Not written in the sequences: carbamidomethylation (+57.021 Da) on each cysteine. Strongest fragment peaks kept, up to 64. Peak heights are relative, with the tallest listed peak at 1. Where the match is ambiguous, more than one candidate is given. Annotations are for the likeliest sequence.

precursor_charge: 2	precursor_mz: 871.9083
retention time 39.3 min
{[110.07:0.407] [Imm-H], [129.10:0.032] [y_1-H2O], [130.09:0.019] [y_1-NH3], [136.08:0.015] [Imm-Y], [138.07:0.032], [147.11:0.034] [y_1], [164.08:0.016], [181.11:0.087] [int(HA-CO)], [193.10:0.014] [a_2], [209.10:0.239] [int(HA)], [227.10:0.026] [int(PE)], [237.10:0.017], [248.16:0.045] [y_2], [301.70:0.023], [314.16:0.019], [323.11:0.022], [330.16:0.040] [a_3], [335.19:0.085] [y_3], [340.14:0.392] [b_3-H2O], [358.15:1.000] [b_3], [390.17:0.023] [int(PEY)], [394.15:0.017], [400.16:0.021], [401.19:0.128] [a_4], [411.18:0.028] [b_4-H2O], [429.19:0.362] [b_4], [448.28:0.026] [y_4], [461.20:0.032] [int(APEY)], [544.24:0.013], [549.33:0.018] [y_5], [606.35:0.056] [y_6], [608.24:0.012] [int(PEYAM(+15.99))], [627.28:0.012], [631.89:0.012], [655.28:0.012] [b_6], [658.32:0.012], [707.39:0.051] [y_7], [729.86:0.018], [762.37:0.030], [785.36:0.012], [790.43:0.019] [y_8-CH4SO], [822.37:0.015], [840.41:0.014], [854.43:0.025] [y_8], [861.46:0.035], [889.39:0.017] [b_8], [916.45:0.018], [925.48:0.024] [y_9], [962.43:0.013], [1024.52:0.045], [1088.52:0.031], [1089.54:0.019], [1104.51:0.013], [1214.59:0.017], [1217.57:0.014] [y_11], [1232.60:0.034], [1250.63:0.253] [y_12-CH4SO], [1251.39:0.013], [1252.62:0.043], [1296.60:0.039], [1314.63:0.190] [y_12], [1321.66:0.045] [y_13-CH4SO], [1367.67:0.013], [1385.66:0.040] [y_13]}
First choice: GYHAPEYAM(+15.99)TGTLSTK
Estimated probability: 0.99
Modifications: oxidation on M9
Calculated mass: 1741.7981 Da
Share of listed intensity explained: 86%
Bond coverage: 13 of 15
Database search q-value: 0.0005
Protein match: Receptor-like cytoplasmic kinase 1 (CARK1, Q9LUT0)
Taxon: Arabidopsis thaliana
Observed mass: 1741.802 Da
Specificity: one end was not made by the enzyme

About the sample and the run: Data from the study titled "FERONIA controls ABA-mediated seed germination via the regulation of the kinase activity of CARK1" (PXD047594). In terms of species, the sample is from Arabidopsis thaliana. Sample details: material: immunoprecipitated protein; extract: immunoprecipitation, tryptic digest. Protein digestion was performed with trypsin. Tandem mass spectra were obtained on Q Exactive HF by means of HCD fragmentation.